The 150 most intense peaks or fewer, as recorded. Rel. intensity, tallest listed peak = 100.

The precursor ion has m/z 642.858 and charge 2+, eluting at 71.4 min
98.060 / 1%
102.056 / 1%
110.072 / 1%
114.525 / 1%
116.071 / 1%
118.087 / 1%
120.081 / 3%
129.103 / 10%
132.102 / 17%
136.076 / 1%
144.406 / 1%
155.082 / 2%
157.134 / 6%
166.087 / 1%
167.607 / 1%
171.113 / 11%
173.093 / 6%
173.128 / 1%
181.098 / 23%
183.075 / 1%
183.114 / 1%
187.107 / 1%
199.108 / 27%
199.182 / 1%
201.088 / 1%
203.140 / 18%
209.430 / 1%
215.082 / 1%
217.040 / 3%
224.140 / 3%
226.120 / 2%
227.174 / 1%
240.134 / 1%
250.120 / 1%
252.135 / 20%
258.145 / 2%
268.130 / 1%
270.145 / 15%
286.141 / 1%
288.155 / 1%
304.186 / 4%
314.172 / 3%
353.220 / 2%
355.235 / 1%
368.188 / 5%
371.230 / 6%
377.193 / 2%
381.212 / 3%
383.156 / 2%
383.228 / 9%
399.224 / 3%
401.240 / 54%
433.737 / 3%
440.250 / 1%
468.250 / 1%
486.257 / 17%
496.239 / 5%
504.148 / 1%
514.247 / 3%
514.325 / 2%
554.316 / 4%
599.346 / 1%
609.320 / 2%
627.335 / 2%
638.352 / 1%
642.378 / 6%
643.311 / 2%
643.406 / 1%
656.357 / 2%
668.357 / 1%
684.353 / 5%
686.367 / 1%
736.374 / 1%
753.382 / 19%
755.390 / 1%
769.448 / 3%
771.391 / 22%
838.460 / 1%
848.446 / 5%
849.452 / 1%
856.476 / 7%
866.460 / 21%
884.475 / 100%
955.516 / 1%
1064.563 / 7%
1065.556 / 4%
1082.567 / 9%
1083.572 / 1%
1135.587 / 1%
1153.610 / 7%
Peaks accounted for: 102.056 immonium E, 132.102 y1, 155.082 internal TA-H2O, 171.113 internal PT-CO, 173.093 internal TA, 181.098 internal PT-H2O, 199.108 internal PT, 203.140 y2, 240.134 b2-H2O, 252.135 internal PTA-H2O, 258.145 b2, 268.130 internal PTS-H2O, 270.145 internal PTA, 286.141 internal PTS, 304.186 y3, 353.220 b3-H2O, 371.230 b3, 377.193 b7-H2O++, 383.228 y4-H2O, 399.224 internal PTSI, 401.240 y4, 433.737 b8-H2O++, 468.250 b4-H2O, 486.257 b4, 514.325 y5, 684.353 b6, 753.382 b7-H2O, 771.391 b7, 856.476 a8, 866.460 b8-H2O, 884.475 b8, 1064.563 b10-H2O, 1082.567 b10, 1083.572 b10 isotope, 1153.610 b11
What it could be:
- KEIDPTSIPTAI | firm, 99%
Molecular formula: C57H97N13O20
Intensity explained: 81%
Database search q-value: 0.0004
Protein match: Serine/Arginine-related protein 53 (RSRC1, Q96IZ7)
Residues: 281-292
Organism: Homo sapiens
Order taken from the database: K1-E2, P5-T6

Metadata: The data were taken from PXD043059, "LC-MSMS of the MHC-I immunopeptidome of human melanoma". The analysed material came from Homo sapiens. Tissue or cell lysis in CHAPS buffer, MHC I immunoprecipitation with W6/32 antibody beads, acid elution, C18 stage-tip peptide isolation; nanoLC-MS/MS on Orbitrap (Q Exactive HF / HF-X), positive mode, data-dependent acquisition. The sample: extract: MHC class I immunoprecipitated peptides. The peptides were measured without protease digestion.